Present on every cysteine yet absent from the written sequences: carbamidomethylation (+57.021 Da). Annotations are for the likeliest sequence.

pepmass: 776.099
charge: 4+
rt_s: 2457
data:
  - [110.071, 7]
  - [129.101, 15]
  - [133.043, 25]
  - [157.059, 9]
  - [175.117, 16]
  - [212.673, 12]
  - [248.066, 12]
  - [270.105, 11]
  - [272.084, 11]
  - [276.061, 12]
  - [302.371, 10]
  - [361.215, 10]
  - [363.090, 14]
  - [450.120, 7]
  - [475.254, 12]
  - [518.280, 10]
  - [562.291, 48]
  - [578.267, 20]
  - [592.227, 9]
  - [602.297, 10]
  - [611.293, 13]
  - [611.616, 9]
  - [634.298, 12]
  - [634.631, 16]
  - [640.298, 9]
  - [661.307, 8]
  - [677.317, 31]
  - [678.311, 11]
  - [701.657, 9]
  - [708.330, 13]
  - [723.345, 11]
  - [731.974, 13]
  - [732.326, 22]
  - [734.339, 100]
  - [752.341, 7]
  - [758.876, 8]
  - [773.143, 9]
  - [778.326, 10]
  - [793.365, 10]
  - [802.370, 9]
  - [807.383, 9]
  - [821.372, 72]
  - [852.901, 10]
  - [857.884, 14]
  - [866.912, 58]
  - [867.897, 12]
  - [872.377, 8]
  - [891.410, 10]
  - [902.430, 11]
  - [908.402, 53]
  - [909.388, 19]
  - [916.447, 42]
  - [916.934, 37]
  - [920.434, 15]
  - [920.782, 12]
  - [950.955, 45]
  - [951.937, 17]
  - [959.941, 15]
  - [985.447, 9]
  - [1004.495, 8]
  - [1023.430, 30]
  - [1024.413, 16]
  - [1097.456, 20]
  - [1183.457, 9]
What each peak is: 110.071 = Imm-H | 133.043 = Imm-C(cam) | 175.117 = y1 | 248.066 = SC internal | 270.105 = b3-H2O | 276.061 = CD internal | 361.215 = y3 | 363.090 = SCD internal | 450.120 = SCDS internal | 475.254 = y4 | 562.291 = y5 | 578.267 = b15(3+) | 592.227 = y11(2+) | 611.293 = b16(3+) | 640.298 = b17(3+) | 677.317 = y6 | 678.311 = y6 iso1 | 708.330 = b12(2+) | 731.974 = b19(3+) | 734.339 = y7 | 778.326 = b7 | 793.365 = b14-H2O(2+) | 802.370 = b14(2+) | 821.372 = y8 | 857.884 = b15-H2O(2+) | 866.912 = b15(2+) | 891.410 = b8 | 908.402 = y9 | 916.447 = b16(2+) | 916.934 = b16(2+) iso1 | 950.955 = b17-H2O(2+) | 959.941 = b17(2+) | 1004.495 = b9 | 1023.430 = y10 | 1097.456 = b19(2+) | 1183.457 = y11
Rank 1: [Acetyl]-ASSPHQQLLHHHSTEVSCDSSGDSNSVR (99%)
PTMs: acetylation on the N-terminus | Theoretical neutral mass: 3100.3653 Da | Intensity explained: 72% | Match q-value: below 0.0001 | Residues the ladder does not order: A1-Q7, S13-T14, S26-V27

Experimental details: The study covers Mus musculus and Rattus norvegicus. Sample conditions: material: brain membrane fraction; treatment: none (input membranes); method: Q Exactive HF-X, HCD top25. Digestion: trypsin. Fragmentation method: HCD.